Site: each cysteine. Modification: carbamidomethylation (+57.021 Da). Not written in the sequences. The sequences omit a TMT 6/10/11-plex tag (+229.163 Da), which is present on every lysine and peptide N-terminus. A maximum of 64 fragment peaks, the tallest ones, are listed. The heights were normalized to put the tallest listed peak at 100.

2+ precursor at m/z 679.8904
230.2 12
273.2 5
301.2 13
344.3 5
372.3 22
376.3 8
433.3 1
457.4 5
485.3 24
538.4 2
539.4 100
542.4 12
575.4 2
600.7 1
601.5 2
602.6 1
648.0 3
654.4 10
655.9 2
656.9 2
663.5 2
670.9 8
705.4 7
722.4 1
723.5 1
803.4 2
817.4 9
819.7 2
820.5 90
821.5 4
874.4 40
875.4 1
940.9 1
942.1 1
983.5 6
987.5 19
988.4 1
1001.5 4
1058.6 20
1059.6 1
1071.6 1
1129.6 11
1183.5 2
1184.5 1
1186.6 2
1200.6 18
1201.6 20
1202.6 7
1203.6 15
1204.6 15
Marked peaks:
mz,ion
376.3,y1 +K
539.4,y2 +Y
654.4,y3 +D
817.4,y4 +Y
874.4,y5 +G
987.5,y6 +L
1058.6,y7 +A
301.2,b1 +A
372.3,b2 +A
485.3,b3 +L
542.4,b4 +G
705.4,b5 +Y
820.5,b6 +D
983.5,b7 +Y
273.2,a1
344.3,a2
457.4,a3
670.9,precursor-H2O++
821.5,b6 isotope
875.4,y5 isotope
988.4,y6 isotope
1059.6,y7 isotope
Proposed sequence: AALGYDYK (prob. 99%)
Formula: C58[13C]8H101N11[15N]2O17
Monoisotopic mass: 1357.7647 Da
Precursor mass error: +1.1 ppm
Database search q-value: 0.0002
From protein: Hematopoietic lineage cell-specific protein (HCLS1, P14317)
Protein positions: 171-178
Species: Homo sapiens
Residues whose order the peaks leave open: none

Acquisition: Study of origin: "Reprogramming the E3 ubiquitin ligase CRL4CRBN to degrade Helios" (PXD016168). Source species: Homo sapiens. Sample conditions: run type: fraction series; strain: Jurkat; material: cells; health: T-cell acute lymphoblastic leukemia cell line; time: 4 hours; tmt channels: vehicle (DMSO) x3, ALV1 1 µM, ALV2 1 µM; fraction: 5. Digestion enzyme: trypsin. Recorded with CID fragmentation (instrument: Orbitrap Fusion Lumos). The fragment scans are low resolution (about ±0.5 m/z).